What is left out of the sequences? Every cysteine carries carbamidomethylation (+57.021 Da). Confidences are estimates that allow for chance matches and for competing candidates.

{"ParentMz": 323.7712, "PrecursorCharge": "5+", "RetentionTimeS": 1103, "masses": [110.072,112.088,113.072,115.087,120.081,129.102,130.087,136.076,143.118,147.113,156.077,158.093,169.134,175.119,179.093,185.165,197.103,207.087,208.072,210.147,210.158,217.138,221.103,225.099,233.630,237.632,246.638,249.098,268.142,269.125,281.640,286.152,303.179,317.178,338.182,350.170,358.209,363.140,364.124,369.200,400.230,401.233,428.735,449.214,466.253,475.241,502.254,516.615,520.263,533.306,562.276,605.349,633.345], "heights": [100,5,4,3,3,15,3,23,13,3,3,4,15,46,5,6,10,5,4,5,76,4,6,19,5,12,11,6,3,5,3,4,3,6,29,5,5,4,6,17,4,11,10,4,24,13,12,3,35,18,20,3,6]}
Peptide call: ERPHLVPSHSHYR 99%
Modified residues: none
Molecular formula: C71H107N25O19
Monoisotopic mass: 1613.8175 Da
Cleavages seen: 8 of 12
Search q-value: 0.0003
Ion assignments: Imm-H (110.072) | Imm-R-NH3 (112.088) | Imm-Y (136.076) | y1-NH3 (158.093) | y1 (175.119) | internal SH-CO (197.103) | internal SH-H2O (207.087) | internal SH (225.099) | b2-H2O (268.142) | b2-NH3 (269.125) | y4(2+) (281.640) | b2 (286.152) | b5(2+) (317.178) | y2 (338.182) | y5(2+) (350.170) | y3 (475.241) | b4-H2O (502.254) | b4 (520.263) | y4 (562.276) | a5 (605.349) | b5 (633.345)

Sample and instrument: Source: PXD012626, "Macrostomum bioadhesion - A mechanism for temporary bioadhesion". The biological material was derived from Macrostomum lignano. Experimental condition: strain: DV1; material: tail tissue; extract: deglycosylated. Digestion of the proteins employed trypsin. The mass spectrometer used was Q Exactive, with HCD as the fragmentation method.